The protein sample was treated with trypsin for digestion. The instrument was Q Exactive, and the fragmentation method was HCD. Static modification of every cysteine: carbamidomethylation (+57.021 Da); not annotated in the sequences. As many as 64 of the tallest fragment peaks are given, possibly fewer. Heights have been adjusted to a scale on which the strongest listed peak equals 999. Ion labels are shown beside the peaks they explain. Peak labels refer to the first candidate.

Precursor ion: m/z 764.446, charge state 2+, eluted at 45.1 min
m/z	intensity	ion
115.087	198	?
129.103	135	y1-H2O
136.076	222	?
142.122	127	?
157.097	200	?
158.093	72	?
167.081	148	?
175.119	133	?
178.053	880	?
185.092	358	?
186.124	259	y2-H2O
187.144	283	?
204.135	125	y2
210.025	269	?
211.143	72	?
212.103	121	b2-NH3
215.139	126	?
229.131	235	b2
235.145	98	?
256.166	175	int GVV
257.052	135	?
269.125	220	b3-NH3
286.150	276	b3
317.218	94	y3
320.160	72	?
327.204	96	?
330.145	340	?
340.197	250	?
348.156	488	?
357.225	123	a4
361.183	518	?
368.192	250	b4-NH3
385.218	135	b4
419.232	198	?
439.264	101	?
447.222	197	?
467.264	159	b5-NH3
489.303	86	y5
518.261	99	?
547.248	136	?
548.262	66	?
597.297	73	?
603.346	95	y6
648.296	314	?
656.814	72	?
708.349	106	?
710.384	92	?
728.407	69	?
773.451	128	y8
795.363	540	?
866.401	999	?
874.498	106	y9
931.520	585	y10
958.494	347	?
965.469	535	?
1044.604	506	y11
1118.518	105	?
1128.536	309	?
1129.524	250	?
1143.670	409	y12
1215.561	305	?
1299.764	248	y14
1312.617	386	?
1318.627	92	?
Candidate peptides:
#1 AR[Deamidated]GVVIGTGLNTAIGK | high
Mods: citrullination on R2
Elemental formula: C66H118N20O21
Intensity explained: 30%
Precursor neutral mass: 1526.877 Da